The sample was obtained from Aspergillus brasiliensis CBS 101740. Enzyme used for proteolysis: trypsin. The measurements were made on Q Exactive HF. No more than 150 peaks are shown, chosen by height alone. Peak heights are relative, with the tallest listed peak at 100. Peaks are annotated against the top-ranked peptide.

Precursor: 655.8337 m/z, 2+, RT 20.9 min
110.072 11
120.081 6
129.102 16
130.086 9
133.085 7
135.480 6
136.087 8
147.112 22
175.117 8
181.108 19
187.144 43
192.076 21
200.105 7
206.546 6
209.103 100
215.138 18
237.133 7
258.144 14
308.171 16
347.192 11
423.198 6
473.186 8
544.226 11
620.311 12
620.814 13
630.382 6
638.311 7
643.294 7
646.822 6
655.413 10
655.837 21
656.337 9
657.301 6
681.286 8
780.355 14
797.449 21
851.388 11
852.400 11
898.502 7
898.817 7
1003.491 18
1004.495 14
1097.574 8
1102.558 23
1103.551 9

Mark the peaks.
- 147.112: y1
- 347.192: y3
- 630.382: y6
- 1003.491: y9
- 1102.558: y10
- 620.311: y11++
- 209.103: b2
- 308.171: b3
- 423.198: b4
- 681.286: b6
- 780.355: b7
- 851.388: b8
- 129.102: y1-H2O
- 130.086: y1-NH3
- 258.144: y2-H2O
- 181.108: a2
- 646.822: p-H2O++
- 237.133: internal HV
- 473.186: internal VDEE
- 110.072: immonium H
- 620.814: y11++ isotope
- 852.400: b8 isotope
- 1004.495: y9 isotope

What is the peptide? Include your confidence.
AHVDEEVAIAEK
P(correct): 99%
Not ruled out: none close

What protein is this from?
Pyruvate dehydrogenase E1 component subunit alpha (ASPBRDRAFT_54744, A0A1L9UMV6), residues 357 to 368.

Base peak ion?
m/z 209.103 is assigned as b2, that is, the first 2 residues (AH), charge 1+.

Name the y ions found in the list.
y1, y3, y6, y9, y10 and y11.